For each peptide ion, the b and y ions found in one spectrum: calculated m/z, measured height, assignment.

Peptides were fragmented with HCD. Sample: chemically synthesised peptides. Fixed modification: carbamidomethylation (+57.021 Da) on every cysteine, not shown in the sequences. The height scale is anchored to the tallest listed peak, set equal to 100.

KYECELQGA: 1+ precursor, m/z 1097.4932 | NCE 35
1) mz:147.076 ab:7 y2
2) mz:275.135 ab:31 y3
3) mz:292.166 ab:28 b2
4) mz:388.219 ab:11 y4
5) mz:421.208 ab:55 b3
6) mz:517.262 ab:2 y5
7) mz:581.239 ab:34 b4
8) mz:677.292 ab:9 y6
9) mz:710.281 ab:92 b5
10) mz:806.335 ab:16 y7
11) mz:823.365 ab:100 b6
12) mz:951.424 ab:59 b7
13) mz:969.398 ab:3 y8
14) mz:1008.445 ab:12 b8

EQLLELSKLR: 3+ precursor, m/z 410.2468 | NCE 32
1) mz:175.119 ab:32 y1
2) mz:252.169 ab:18 y4^2+
3) mz:258.108 ab:6 b2
4) mz:288.203 ab:29 y2
5) mz:308.711 ab:32 y5^2+
6) mz:373.232 ab:35 y6^2+
7) mz:416.298 ab:27 y3
8) mz:429.774 ab:63 y7^2+
9) mz:486.316 ab:25 y8^2+
10) mz:503.330 ab:100 y4
11) mz:616.414 ab:96 y5
12) mz:745.457 ab:100 y6
13) mz:858.541 ab:24 y7

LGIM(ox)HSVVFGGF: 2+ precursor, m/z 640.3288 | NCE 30
1) mz:166.086 ab:100 y1
2) mz:171.113 ab:4 b2
3) mz:223.108 ab:80 y2
4) mz:280.129 ab:38 y3
5) mz:284.197 ab:4 b3
6) mz:377.699 ab:12 b7^2+
7) mz:427.198 ab:31 y4
8) mz:526.266 ab:5 y5
9) mz:529.279 ab:7 b10^2+
10) mz:568.291 ab:8 b5
11) mz:655.323 ab:18 b6
12) mz:754.392 ab:49 b7
13) mz:853.460 ab:79 b8
14) mz:1000.528 ab:25 b9
15) mz:1057.550 ab:16 b10
16) mz:1114.571 ab:14 b11

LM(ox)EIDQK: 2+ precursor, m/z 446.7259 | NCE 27
1) mz:147.113 ab:18 y1
2) mz:261.127 ab:36 b2
3) mz:275.171 ab:46 y2
4) mz:390.184 ab:29 y6^2+
5) mz:503.282 ab:21 y4
6) mz:618.280 ab:16 b5
7) mz:632.325 ab:100 y5
8) mz:746.339 ab:2 b6
9) mz:779.360 ab:58 y6